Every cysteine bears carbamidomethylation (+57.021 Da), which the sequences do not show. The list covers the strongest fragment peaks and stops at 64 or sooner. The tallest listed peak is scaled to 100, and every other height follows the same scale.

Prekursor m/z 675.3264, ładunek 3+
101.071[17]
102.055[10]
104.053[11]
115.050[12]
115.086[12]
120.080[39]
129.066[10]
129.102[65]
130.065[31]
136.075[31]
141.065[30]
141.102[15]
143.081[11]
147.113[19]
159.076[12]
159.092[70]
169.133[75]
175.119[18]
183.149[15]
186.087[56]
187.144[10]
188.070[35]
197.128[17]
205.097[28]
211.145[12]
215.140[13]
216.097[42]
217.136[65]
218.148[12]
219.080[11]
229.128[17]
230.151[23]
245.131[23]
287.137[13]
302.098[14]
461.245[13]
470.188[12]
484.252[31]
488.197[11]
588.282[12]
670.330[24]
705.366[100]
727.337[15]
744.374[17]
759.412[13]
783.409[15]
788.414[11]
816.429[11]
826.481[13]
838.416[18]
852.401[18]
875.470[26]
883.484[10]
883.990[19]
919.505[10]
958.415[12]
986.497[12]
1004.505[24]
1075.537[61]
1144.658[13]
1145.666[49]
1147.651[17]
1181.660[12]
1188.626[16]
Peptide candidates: {"TNAPVLENFWM[+15.9949]PFTANR": 0.90}
Modifications: oxidation on M11 | Molecular formula: C92H134N24O26S | Calculated mass: 2022.9622 Da | Mass error: -2.4 ppm | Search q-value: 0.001 | Precursor neutral mass: 2022.957 Da | Order not shown by the fragments: T1-N2, P4-F9, P12-F13, T14-N16
Marked peaks:
  175.119 y1 +R
  461.245 y4 +TAN
  705.366 y6 +PF
  852.401 y7 +M[+15.9949]
  216.097 b2 +TN
  287.137 b3 +A
  986.497 b9
  102.055 E immonium
  104.053 M immonium
  120.080 F immonium
  159.092 W immonium

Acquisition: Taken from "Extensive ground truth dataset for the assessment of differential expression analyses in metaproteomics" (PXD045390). Proteolysis: trypsin. MS instrument: Orbitrap Exploris 480 | fragmentation: HCD.